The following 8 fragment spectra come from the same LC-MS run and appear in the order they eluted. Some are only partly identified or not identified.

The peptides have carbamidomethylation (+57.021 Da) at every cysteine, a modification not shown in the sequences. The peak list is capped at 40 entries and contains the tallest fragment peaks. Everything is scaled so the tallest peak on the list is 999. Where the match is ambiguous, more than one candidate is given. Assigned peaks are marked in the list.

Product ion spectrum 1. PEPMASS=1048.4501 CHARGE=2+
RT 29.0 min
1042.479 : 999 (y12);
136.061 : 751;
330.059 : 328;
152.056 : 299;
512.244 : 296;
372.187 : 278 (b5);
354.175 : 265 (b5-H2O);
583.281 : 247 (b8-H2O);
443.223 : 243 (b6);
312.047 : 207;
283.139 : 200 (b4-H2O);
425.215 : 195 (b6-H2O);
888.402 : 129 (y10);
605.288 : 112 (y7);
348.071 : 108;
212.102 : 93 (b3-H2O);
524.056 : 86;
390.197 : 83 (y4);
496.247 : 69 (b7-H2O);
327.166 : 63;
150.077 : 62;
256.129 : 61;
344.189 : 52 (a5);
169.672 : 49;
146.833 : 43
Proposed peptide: AASAAAASAASGS(+79.97)PGPGEGSAGGEK
Match confidence: 55%
Other candidates: AASAAAASAAS(+79.97)GSPGPGEGSAGGEK, 15%; AASAAAAS(+79.97)AASGSPGPGEGSAGGEK, 15%
The site of the modification is ambiguous.
Protein's organism: Homo sapiens

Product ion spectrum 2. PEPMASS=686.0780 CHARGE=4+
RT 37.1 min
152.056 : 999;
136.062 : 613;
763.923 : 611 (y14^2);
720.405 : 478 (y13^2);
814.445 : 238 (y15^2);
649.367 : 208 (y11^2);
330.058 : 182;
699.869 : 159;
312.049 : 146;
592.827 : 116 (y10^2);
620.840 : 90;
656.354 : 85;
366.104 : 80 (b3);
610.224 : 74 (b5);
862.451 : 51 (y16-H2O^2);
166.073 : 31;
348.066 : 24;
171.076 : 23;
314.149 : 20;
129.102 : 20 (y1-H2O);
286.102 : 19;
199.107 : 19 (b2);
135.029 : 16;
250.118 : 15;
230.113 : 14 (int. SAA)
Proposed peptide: PTS(+79.97)PFSTDSNTSAALSQSQRPRPTK
Match confidence: 85%
Precursor mass error: +0.4 ppm; Bonds covered: 8 of 24; Protein's organism: Homo sapiens

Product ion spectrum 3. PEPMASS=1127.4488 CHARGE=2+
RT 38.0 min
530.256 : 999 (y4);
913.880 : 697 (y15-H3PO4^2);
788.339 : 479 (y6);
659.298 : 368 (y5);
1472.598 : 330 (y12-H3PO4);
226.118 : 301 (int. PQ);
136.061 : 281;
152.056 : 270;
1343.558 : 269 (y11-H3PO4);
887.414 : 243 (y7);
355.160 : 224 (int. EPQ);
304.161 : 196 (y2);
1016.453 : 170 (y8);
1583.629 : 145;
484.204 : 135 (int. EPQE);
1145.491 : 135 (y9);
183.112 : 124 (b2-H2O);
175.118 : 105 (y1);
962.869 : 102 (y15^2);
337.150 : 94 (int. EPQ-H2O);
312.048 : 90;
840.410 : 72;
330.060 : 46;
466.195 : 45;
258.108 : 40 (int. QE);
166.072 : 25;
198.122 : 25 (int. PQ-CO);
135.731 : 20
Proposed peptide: VTEPQEES(+79.97)EEEVEEPEER
Match confidence: 99%
Precursor mass error: -0.7 ppm; Bonds covered: 9 of 17; Protein's organism: Homo sapiens; Termini: one end was not made by the enzyme

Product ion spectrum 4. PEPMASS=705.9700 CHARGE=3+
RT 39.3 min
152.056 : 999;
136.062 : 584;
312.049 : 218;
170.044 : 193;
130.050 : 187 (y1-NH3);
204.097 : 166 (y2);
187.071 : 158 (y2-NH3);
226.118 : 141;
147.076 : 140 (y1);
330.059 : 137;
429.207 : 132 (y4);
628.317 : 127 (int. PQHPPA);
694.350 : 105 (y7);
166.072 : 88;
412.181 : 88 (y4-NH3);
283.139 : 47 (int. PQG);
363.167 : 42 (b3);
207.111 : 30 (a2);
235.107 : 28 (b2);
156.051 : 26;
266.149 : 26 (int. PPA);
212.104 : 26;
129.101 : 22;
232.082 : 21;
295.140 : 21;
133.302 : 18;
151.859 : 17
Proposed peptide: YAQTS(+79.97)PQGM(+15.99)PQHPPAPQGQ
Match confidence: 80%
Other candidates: YAQT(+79.97)SPQGM(+15.99)PQHPPAPQGQ, 10%
The site of the modification is ambiguous.
Protein's organism: Homo sapiens

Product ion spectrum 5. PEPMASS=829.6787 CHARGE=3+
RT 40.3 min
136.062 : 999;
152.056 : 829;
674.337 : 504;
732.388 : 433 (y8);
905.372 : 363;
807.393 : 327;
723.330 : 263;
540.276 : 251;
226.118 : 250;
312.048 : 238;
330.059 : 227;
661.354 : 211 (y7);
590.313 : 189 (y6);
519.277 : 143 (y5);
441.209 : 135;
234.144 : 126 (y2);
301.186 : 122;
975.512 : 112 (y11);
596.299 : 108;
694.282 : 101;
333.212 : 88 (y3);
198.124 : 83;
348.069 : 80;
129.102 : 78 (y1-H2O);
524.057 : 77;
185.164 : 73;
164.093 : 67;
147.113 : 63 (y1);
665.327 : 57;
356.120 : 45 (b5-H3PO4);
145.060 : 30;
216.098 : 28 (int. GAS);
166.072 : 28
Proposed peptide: S(+79.97)N(+0.98)GGGASPFHCGGTGSGSVAAAGEVSK
Match confidence: 90%
Precursor mass error: -1.1 ppm; Bonds covered: 8 of 26; Protein's organism: Homo sapiens

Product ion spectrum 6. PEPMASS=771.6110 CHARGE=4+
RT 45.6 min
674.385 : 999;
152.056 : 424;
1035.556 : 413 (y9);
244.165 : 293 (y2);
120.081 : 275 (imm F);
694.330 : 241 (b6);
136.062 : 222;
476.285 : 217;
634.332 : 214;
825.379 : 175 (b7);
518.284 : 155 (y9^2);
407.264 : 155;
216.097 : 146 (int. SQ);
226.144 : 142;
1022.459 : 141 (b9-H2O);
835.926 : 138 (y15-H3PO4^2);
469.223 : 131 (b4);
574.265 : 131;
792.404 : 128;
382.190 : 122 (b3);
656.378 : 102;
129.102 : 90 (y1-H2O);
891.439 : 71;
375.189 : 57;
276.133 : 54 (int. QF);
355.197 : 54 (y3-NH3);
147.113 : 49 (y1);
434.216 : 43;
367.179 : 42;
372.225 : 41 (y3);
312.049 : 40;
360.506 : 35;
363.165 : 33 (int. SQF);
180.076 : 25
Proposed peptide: MIHSPQMSQFQSLTHQS(+79.97)PPQQNVQPK
Match confidence: 60%
Other candidates: MIHSPQMSQFQS(+79.97)LTHQSPPQQNVQPK, 15%; MIHSPQMSQFQSLT(+79.97)HQSPPQQNVQPK, 10%
The site of the modification is ambiguous.
Protein's organism: Homo sapiens

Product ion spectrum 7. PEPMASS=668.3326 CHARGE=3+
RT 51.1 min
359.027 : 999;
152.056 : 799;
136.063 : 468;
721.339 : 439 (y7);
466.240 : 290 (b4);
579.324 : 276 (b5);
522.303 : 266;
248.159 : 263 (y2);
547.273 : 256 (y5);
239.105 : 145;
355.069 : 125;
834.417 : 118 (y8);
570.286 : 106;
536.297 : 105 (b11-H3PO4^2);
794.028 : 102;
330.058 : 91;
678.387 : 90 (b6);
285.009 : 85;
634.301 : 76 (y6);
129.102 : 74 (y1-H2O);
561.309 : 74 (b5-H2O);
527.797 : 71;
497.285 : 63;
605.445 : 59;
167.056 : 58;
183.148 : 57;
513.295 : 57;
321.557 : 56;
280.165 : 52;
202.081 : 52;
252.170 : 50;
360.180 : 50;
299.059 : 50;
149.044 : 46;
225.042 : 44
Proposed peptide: HTVQLVGGLS(+79.97)PLSSPSDTK
Match confidence: 90%
Precursor mass error: -0.6 ppm; Bonds covered: 8 of 18; Protein's organism: Homo sapiens; Termini: one end was not made by the enzyme

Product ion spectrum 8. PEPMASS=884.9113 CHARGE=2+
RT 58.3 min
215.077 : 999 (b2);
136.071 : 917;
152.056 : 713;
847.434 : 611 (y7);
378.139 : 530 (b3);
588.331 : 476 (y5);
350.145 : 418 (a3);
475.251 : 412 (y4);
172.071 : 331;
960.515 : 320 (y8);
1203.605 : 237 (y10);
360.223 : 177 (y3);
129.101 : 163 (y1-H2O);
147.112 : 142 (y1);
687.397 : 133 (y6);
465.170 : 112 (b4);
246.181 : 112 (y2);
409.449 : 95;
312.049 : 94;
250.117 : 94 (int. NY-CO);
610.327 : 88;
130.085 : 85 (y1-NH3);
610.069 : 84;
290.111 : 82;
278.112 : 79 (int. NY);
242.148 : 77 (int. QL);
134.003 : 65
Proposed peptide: (+43.01)-GNYSTDQLCVLDNVK
Match confidence: 85%
Precursor mass error: -1.0 ppm; Bonds covered: 12 of 14; Protein's organism: Homo sapiens

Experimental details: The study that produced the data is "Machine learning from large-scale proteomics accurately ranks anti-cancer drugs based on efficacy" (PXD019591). organism=Homo sapiens. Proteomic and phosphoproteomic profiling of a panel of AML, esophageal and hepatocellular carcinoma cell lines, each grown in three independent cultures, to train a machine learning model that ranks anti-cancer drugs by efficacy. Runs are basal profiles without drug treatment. Recorded for this sample: material: cancer cell line. Protein digestion was performed with trypsin. The mass spectrometer was Q Exactive Plus.